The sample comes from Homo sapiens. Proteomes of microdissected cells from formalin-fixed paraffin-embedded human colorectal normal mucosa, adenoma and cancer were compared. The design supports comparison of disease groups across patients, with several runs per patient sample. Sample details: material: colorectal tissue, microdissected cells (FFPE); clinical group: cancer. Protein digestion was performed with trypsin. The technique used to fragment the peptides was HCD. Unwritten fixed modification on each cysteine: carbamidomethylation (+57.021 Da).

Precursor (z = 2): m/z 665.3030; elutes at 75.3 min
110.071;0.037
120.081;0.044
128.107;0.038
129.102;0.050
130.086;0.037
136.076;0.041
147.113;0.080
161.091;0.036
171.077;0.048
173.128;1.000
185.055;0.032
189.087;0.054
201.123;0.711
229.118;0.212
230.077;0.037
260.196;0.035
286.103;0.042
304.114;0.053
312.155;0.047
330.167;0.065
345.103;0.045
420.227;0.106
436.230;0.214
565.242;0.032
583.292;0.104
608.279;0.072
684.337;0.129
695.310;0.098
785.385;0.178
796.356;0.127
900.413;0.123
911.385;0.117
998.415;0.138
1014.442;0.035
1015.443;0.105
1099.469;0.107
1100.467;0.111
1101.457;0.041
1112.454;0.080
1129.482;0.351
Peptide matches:
1. SINN(+0.98)DTTYCIK (95%)
2. SIN(+0.98)NDTTYCIK (5%)
The site of the modification is ambiguous.
Mods: deamidation on N4; Precursor error: -0.3 ppm; Intensity explained: 67%; Bond coverage: 9 of 10; Precursor neutral mass: 1328.591 Da; Order taken from the database: S1-I2
Marked peaks (top candidate):
147.113  y1
260.196  y2
420.227  y3
583.292  y4
684.337  y5
785.385  y6
900.413  y7
1015.443  y8
1129.482  y9
565.242  y9 2+
201.123  b2
129.102  y1-H2O
130.086  y1-NH3
998.415  y8-NH3
1112.454  y9-NH3
173.128  a2
230.077  int(NN(+0.98))
345.103  int(NN(+0.98)D)
136.076  immonium Y